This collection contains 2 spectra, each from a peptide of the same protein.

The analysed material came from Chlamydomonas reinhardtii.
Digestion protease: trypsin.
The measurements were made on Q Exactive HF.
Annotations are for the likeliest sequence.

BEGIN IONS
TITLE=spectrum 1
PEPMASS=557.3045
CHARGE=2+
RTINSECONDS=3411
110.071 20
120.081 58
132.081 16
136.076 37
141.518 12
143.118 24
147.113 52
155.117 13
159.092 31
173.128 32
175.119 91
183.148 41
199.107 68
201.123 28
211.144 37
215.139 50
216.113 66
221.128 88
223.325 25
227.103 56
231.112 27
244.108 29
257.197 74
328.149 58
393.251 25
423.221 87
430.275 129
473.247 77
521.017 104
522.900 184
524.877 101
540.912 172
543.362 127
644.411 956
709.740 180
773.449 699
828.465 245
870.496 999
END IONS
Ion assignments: 159.092 Imm-W | 175.119 y1+ | 199.107 int. PE-CO | 215.139 int. TI | 216.113 a2+ | 227.103 int. PE | 244.108 b2+ | 328.149 int. PET | 430.275 y4+ | 543.362 y5+ | 644.411 y6+ | 773.449 y7+ | 870.496 y8+
Call: GWPETIAALR
Conf.: confident, 99%
Other candidates: nothing close

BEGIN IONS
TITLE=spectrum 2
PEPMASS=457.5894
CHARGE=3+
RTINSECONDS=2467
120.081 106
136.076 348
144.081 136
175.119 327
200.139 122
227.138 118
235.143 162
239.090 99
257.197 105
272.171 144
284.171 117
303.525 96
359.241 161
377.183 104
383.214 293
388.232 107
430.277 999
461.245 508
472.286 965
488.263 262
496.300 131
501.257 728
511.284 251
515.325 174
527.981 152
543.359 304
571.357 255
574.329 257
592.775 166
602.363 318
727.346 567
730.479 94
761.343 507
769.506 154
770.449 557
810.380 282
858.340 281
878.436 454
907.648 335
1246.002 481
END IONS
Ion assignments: 175.119 y1+ | 359.241 y3+ | 430.277 y4+ | 501.257 b4+ | 543.359 y5+ | 727.346 b6+ | 810.380 b7-H2O+
Call: TRGWPETIAALR
Conf.: confident, 99%
Other candidates: nothing close

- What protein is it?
  5-methyltetrahydropteroyltriglutamate--homocysteine S-methyltransferase (CHLRE_03g180750v5, A8JH37).

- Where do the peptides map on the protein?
  TRGWPETIAALR (753-764), GWPETIAALR (755-764).

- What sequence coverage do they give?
  Out of 815 residues, 12; that is 1%.